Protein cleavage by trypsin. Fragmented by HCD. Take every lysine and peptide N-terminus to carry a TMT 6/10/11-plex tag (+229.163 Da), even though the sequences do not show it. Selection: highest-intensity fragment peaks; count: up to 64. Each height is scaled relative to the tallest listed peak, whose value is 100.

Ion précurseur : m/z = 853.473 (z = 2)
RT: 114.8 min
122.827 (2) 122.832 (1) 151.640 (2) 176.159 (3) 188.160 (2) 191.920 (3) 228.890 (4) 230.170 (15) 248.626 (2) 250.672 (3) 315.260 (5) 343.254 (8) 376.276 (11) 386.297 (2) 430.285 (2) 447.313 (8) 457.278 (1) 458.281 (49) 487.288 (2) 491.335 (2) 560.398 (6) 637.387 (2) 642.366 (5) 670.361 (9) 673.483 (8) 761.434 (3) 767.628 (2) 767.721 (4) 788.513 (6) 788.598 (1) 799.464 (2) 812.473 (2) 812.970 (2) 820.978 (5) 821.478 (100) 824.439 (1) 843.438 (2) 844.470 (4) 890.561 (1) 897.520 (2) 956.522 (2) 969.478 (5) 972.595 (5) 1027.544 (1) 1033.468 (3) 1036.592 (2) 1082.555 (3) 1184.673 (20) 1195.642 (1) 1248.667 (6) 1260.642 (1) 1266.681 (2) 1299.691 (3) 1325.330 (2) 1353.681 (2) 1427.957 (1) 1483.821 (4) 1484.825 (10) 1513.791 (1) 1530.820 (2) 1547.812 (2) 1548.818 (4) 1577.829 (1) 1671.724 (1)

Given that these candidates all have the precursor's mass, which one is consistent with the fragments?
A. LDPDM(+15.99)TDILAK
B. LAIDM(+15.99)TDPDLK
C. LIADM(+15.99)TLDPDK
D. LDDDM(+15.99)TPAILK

(A)
The number of matched b and y ions is 11 for A, 2 for B, 2 for C and 6 for D.

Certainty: 99%
Marked peaks: {"230.170": "cleaved tag", "315.260": "a1+", "343.254": "b1+", "376.276": "y1+", "430.285": "a2+", "447.313": "y2+", "458.281": "b2+", "560.398": "y3+", "642.366": "a4+", "670.361": "b4+", "673.483": "y4+", "788.513": "y5+", "821.478": "prec-CH4SO++", "844.470": "prec-H2O++", "969.478": "b7-CH4SO+", "972.595": "y7-CH4SO+", "1033.468": "b7+", "1036.592": "y7+", "1082.555": "b8-CH4SO+", "1184.673": "y9-CH4SO+", "1195.642": "b9-CH4SO+", "1248.667": "y9+", "1266.681": "b10-CH4SO+"}